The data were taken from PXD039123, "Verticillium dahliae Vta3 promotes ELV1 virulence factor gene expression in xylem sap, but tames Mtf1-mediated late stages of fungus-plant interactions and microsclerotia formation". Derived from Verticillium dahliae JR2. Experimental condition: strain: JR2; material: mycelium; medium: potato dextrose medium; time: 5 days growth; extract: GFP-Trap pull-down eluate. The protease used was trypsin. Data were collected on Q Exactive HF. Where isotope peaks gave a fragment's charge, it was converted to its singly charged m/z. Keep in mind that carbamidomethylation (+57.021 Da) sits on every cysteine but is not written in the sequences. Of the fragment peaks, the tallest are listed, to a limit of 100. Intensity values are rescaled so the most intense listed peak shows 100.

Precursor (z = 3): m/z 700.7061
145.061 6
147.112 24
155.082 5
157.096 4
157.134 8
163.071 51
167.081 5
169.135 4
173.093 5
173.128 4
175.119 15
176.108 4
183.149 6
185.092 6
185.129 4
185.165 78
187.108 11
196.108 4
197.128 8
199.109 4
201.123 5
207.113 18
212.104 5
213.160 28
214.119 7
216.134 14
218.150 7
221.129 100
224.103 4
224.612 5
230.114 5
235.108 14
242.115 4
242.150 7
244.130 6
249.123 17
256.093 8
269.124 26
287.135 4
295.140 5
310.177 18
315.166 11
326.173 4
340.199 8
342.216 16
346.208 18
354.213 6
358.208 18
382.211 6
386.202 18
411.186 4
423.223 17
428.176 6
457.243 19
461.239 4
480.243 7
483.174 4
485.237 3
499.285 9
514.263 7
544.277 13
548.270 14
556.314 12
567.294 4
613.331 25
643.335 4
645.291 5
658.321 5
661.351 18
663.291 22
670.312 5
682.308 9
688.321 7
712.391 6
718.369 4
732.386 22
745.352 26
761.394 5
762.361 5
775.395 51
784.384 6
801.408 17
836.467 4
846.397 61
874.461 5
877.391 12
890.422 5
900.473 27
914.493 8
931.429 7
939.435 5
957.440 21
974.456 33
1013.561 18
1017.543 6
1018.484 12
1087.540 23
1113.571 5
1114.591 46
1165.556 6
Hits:
* VLGTSKENALLQTSNSFYK (0.99)
Chemical formula: C93H150N24O31
Calculated monoisotopic mass: 2099.0899 Da
Precursor mass error: +3.1 ppm
Bonds covered: 12 of 18
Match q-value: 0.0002
Protein match: Protein transport protein SEC24 (BJF96_g10004, A0A2J8DY81)
Protein's organism: Verticillium dahliae
Observed mass: 2099.096 Da
Order taken from the database: V1-L2, G3-E7, N8-A9
Fragment matches: y1 147.112; y2 310.177; y3 457.243; y4 544.277; y5 658.321; y6 745.352; y7 846.397; y8 974.456; y9 1087.540; b2 213.160; b7++ 358.208; b9 900.473; b10 1013.561; y8-NH3 957.440; a2 185.165